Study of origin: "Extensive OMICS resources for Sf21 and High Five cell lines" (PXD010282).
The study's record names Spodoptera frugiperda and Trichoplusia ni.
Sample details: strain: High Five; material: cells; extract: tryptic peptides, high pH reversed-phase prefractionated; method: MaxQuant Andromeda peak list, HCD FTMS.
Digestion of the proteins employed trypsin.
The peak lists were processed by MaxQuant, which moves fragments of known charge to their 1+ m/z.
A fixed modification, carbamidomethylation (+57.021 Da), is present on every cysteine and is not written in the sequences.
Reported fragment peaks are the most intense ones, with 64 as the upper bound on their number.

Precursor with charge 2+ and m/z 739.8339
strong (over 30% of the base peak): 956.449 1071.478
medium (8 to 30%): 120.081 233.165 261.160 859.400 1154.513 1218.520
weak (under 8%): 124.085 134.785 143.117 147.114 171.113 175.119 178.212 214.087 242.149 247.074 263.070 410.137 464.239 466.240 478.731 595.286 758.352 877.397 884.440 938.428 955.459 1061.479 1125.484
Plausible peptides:
1) LFM(+15.99)DPTYEYQR | 0.99
Formula: C67H95N15O21S; Theoretical neutral mass: 1477.6548 Da; Matched intensity: 86%; Residues whose order the peaks leave open: L1-F2, Y9-Q10
Annotated peaks:
956.449 → y7
1071.478 → y8
233.165 → a2
1154.513 → y9-CH4SO
1218.520 → y9
120.081 → imm(F)
859.400 → y6
261.160 → b2
758.352 → y5
263.070 → int. M(+15.99)D
466.240 → y3
478.731 → y7++
595.286 → y4
410.137 → int. FM(+15.99)D
175.119 → y1
938.428 → y7-H2O